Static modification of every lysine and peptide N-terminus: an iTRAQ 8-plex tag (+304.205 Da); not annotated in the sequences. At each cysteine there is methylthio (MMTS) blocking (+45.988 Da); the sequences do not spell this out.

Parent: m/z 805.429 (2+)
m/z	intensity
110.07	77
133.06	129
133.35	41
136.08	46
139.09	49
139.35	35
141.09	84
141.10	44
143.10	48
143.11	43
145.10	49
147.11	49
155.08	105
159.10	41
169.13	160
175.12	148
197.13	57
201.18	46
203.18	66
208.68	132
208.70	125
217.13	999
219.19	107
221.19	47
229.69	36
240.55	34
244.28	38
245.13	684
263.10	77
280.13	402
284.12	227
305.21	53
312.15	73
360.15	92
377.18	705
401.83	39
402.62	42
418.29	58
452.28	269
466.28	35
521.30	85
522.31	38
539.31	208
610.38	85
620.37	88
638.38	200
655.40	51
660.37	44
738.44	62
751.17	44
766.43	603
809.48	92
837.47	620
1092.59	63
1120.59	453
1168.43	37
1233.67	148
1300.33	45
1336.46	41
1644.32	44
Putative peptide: FSVQAPGEIPFN - 99%
Elemental formula: C68[13C]7H112N17[15N]O21
Theoretical neutral mass: 1608.8455 Da
Matched intensity: 74%
Bonds covered: 9 of 11
Peaks accounted for: {"133.06": "y1", "155.08": "internal PG", "217.13": "internal PF-28", "245.13": "internal PF", "263.10": "y2-17", "280.13": "y2", "284.12": "internal PGE", "305.21": "tag ion", "360.15": "y3-17", "377.18": "y3", "452.28": "b1", "521.30": "b2-18", "539.31": "b2", "610.38": "a3", "620.37": "b3-18", "638.38": "b3", "738.44": "a4", "766.43": "b4", "809.48": "a5", "837.47": "b5", "1120.59": "b8", "1233.67": "b9"}

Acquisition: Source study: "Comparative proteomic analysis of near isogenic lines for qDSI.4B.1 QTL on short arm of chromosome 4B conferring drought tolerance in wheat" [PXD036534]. In terms of species, the sample is from Triticum aestivum. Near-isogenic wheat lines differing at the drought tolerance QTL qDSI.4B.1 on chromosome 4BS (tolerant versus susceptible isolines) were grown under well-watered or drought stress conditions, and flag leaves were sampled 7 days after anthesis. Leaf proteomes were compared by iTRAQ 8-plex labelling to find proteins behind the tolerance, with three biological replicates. Recorded for this sample: strain: near-isogenic line pair qDSI.4B.1-8; material: flag leaf; time: 7 days after anthesis; fraction: 8. The digestion used trypsin. Instrument = Q Exactive HF.